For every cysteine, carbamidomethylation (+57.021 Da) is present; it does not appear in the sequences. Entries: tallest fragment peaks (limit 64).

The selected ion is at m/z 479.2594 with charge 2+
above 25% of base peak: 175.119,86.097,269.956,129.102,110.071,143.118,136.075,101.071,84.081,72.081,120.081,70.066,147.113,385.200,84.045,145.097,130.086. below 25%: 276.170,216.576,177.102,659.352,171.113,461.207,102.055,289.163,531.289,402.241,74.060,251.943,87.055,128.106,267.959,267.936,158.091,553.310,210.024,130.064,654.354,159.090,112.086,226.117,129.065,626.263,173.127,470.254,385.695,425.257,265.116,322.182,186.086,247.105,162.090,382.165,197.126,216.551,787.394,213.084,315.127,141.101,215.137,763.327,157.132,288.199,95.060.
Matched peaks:
84.045	imm(E-H2O)
86.097	imm(L/I)
87.055	imm(N)
101.071	imm(Q)
102.055	imm(E)
112.086	imm(R-NH3)
143.118	a(2)
158.091	y(1)-NH3
171.113	b(2)
175.119	y(1)
289.163	y(2)
385.200	y(6)-H2O++
385.695	y(6)-NH3++
402.241	y(3)
470.254	precursor-H2O++
531.289	y(4)
659.352	y(5)
787.394	y(6)
Sequences that fit: {"GLQQELNR": "99%"}
Mods: none | Chemical formula: C39H68N14O14 | Theoretical neutral mass: 956.5039 Da | Intensity explained: 36% | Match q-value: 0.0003 | Source protein: Phospholipase DDHD1 (Ddhd1, Q80YA3) | Position in protein: 152-159 | Protein's organism: Mus musculus

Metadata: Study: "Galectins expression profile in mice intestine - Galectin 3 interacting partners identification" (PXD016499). Species: Mus musculus. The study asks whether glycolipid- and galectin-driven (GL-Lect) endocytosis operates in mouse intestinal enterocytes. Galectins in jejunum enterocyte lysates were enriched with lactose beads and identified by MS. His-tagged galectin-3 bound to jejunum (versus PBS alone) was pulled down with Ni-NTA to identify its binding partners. Sample conditions: strain: C57BL/6; material: jejunum enterocytes. The protease here was trypsin. The method of fragmentation was HCD.